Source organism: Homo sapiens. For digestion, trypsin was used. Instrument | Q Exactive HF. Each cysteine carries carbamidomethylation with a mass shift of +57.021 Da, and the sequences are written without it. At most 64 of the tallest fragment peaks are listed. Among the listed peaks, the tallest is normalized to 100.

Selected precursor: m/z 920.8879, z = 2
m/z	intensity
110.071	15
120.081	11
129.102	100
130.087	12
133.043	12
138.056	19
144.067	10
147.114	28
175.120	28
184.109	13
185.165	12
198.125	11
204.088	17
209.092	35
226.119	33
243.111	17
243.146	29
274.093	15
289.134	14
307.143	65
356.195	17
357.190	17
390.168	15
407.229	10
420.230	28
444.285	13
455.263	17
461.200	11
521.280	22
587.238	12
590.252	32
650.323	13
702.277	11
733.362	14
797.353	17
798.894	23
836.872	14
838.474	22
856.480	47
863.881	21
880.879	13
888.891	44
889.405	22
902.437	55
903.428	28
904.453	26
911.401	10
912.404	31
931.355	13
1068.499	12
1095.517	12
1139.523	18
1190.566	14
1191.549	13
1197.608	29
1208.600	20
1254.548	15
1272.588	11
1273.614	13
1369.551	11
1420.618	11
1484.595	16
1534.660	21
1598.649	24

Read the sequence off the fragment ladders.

Precursor neutral mass is 1839.761 Da (m/z 920.8879, charge state 2+).

y series | from C-terminus | start H2O + H+ (19.018):
y1 147.114: +128.096 = K
y2 307.143: +160.029 = C(+57.02)
y3 420.230: +113.087 = L/I
y4 521.280: +101.050 = T
y5 650.323: +129.043 = E
y6 797.353: +147.030 = M(+15.99)
y ion 1139.523: +342.170 = a gap (could be R + W, in either order)
y ion 1254.548: +115.025 = D
y ion 1484.595: +230.047 = perhaps D + D
y ion 1598.649: +114.054 = N
Subtracting the last y ion from MH+: 242.12 = a gap (could be E + L/I, or K + N, or N + Q, in either order)

Starting from a proton (1.007), the b series reads from the N-terminus:
b2 243.146: +242.139 = a gap (could be E + L/I, or K + N, in either order)
b3 357.190: +114.044 = N
b5 587.238: +230.048 = perhaps D + D
b6 702.277: +115.039 = D
b8 931.355: +229.078 = a gap (could be D + N, in either order)
b ion 1534.660: +603.305 = residues not identified by this step
Delta (MH+ - H2O - last b): 288.10 = a gap (could be C(+57.02) + Q, in either order)

The complement of y 797.353 lies 113.07 from b 931.355: L/I

Partial sequence: (242.139 Da)N(230.048 Da)D(229.078 Da)LM[Oxidation]ETLCK. L = Leu or Ile.

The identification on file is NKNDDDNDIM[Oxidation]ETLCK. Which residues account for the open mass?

242.139 = NK (calculated 242.138)
230.048 = DD (calculated 230.054)
229.078 = ND (calculated 229.070)
Peptide mass: 1839.761 Da (calculated).

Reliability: 99%
Peak assignments:
- y1-H2O, 129.102
- y1-NH3, 130.087
- Imm-C(cam), 133.043
- y1, 147.114
- b2-NH3, 226.119
- b2, 243.146
- y2-H2O, 289.134
- y2, 307.143
- b3, 357.190
- y3, 420.230
- y4, 521.280
- b5, 587.238
- y5, 650.323
- b6, 702.277
- y6-CH4SO, 733.362
- y6, 797.353
- y14++, 863.881
- p-CH4SO++, 888.891
- b8, 931.355
- y9, 1139.523
- y10, 1254.548
- y11, 1369.551
- y12, 1484.595
- b13, 1534.660
- y13, 1598.649